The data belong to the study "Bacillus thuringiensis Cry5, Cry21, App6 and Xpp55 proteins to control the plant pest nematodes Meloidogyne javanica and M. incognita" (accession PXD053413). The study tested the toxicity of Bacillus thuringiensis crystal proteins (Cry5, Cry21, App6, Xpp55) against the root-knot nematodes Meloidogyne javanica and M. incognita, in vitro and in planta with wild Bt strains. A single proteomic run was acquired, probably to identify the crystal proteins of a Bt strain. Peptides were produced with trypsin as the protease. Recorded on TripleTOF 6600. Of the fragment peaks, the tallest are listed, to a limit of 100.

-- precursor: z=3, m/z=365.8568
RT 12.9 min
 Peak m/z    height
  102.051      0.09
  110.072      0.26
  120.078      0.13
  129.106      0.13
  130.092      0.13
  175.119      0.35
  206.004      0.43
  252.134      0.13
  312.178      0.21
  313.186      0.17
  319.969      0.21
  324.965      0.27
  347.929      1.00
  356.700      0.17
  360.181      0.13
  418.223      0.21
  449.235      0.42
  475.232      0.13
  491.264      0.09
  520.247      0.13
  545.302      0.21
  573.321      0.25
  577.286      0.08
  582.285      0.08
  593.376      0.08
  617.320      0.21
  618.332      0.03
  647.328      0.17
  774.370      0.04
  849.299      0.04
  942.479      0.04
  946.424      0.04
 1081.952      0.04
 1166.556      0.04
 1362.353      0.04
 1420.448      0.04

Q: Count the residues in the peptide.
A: It contains 9 residues.

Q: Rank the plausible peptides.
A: RFGGTQHHR
Conf.: 99%
Could also be: n/a

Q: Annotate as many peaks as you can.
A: 110.072 (imm(H)); 175.119 (y1); 312.178 (y2); 360.181 (prec-NH3 3+); 418.223 (b4); 449.235 (y3); 577.286 (y4); 647.328 (b6); 774.370 (y7-H2O)

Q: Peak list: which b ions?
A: b4 and b6.

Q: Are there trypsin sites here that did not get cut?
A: Number missed: 1, directly after R1.